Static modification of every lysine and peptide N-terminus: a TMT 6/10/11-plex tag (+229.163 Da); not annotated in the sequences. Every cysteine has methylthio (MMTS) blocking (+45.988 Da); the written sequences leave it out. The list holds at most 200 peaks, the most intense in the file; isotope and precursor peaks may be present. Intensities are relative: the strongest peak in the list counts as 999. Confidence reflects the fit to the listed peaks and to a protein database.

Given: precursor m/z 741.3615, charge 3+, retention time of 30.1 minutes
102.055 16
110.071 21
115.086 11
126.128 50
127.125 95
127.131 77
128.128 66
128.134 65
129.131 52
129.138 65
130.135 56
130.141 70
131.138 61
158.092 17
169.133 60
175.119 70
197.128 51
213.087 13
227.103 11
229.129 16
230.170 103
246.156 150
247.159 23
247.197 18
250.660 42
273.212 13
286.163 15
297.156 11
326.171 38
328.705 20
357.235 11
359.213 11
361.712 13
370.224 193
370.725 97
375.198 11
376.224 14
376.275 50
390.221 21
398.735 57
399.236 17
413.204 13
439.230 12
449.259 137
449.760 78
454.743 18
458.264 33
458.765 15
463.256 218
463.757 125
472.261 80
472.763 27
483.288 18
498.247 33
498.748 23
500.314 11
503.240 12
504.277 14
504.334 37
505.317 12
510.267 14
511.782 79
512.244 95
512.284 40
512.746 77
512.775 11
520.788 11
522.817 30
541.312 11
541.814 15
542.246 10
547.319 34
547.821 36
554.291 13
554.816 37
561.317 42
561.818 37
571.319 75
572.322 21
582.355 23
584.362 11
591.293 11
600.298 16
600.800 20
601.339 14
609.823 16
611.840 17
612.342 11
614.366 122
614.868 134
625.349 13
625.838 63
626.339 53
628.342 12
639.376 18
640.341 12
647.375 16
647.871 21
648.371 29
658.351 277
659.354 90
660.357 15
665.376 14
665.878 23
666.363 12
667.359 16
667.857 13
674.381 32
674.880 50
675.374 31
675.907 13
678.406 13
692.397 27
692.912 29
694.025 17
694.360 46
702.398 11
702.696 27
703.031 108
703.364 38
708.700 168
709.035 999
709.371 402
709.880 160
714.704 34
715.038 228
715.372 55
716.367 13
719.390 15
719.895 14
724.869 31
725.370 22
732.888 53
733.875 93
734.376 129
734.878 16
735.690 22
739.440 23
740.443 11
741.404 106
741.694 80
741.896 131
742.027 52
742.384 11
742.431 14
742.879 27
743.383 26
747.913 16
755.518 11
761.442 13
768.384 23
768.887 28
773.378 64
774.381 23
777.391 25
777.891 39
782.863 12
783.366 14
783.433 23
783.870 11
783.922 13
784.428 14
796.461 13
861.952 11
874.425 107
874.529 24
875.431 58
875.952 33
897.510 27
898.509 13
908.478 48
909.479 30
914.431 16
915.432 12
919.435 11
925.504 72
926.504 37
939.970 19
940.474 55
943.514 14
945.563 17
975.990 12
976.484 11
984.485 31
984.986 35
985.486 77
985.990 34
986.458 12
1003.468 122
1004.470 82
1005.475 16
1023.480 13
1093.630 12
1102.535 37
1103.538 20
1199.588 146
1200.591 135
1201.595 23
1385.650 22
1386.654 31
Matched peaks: y1 (175.119); y2 (246.156); y3 (375.198); y5 (571.319); y5^2 (286.163); y6 (658.351); y7 (773.378); y8 (874.425); y9 (1003.468); y10 (1102.535); y11 (1199.588); y11^2 (600.298); y13 (1385.650); b2 (500.314); b2^2 (250.660); b4^2 (328.705); b7 (1023.480); b7^2 (512.244); b12^2 (782.863); y1-NH3 (158.092); y2-NH3 (229.129); y5-NH3 (554.291); y6-H2O (640.341); y11-H2O^2 (591.293); b2-NH3 (483.288); b3-NH3 (582.355); b4-NH3 (639.376); b5-H3PO4 (739.440); b5-H3PO4^2 (370.224); b6-H3PO4 (796.461); b6-H3PO4^2 (398.735); b7-H3PO4 (925.504); b7-H3PO4^2 (463.256); b7-H2O^2 (503.240); b8-H3PO4^2 (511.782); b9-H3PO4^2 (561.317); b10-H3PO4^2 (625.838); b12-H3PO4^2 (733.875); b13-H3PO4^2 (777.391); b16-H3PO4^2 (939.970); precursor-H3PO4^3 (708.700); precursor-NH3^3 (735.690); internal EPV (326.171); internal SPVE (413.204); internal PVETD (542.246); imm E (102.055); whole tag (230.170); reporter ion (126.128); reporter ion (127.125); reporter ion (127.131); reporter ion (128.128); reporter ion (128.134); reporter ion (129.131); reporter ion (129.138); reporter ion (130.135); reporter ion (130.141); reporter ion (131.138); y2 M+1 (247.159); b5-H3PO4^2 M+1 (370.725); b6-H3PO4^2 M+1 (399.236); b7-H3PO4^2 M+1 (463.757); b8-H3PO4^2 M+1 (512.284); b7^2 M+1 (512.746); b9-H3PO4^2 M+1 (561.818); y5 M+1 (572.322); y11^2 M+1 (600.800); b10-H3PO4^2 M+1 (626.339); y6 M+1 (659.354); y6 M+2 (660.357); b12-H3PO4^2 M+1 (734.376); b12-H3PO4^2 M+2 (734.878); b5-H3PO4 M+1 (740.443); y7 M+1 (774.381); b13-H3PO4^2 M+1 (777.891); b12^2 M+1 (783.366); b12^2 M+2 (783.870); y8 M+1 (875.431); b7-H3PO4 M+1 (926.504); y9 M+1 (1004.470); y9 M+2 (1005.475); y10 M+1 (1103.538); y11 M+1 (1200.591); y11 M+2 (1201.595); y13 M+1 (1386.654)
Possible peptides:
1. NRVGT(ph)GEPVETDSPVEAR, firm
Mods: phosphorylation on T5 | Chemical formula: C86[13C]4H150N26[15N]O36P | Calculated mass: 2221.0579 Da | Mass error: +2.1 ppm | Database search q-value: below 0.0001 | Species: Mus musculus | Measured neutral mass: 2221.063 Da

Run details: Source organism: Mus musculus. The sample: strain: C57BL/6J; material: quadriceps muscle; extract: TiO2 phosphopeptide enrichment (acetyl-lysine flow-through); sex: male; mixed groups: young, aged, aged + Corylin, pooled reference. Digested with trypsin. Spectrometer: Orbitrap Fusion Lumos.